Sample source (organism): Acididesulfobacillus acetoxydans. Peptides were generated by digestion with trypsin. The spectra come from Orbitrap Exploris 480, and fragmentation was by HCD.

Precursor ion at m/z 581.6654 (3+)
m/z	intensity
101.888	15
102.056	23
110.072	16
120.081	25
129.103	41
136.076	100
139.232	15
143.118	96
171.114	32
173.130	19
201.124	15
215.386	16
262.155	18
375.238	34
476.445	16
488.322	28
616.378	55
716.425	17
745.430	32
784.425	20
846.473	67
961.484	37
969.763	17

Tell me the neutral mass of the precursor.
1741.974 Da; that is (m/z − 1.00728) times 3.

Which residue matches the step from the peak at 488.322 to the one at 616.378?
The residue mass of glutamine (Q) is 128.059, which matches the gap of 128.056.

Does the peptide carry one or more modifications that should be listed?
Nope.

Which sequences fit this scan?
AVIDTINGLTEQILSR 99%

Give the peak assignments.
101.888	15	?
102.056	23	immonium E
110.072	16	?
120.081	25	?
129.103	41	?
136.076	100	?
139.232	15	?
143.118	96	a2
171.114	32	b2
173.130	19	LS-CO internal
201.124	15	LS internal
215.386	16	?
262.155	18	y2
375.238	34	y3
476.445	16	?
488.322	28	y4
616.378	55	y5
716.425	17	?
745.430	32	y6
784.425	20	b8
846.473	67	y7
961.484	37	?
969.763	17	?

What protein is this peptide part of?
2Fe-2S ferredoxin-type iron-sulfur binding domain protein (DEACI_1302, A0A8S0WPD4), residues 271 to 286.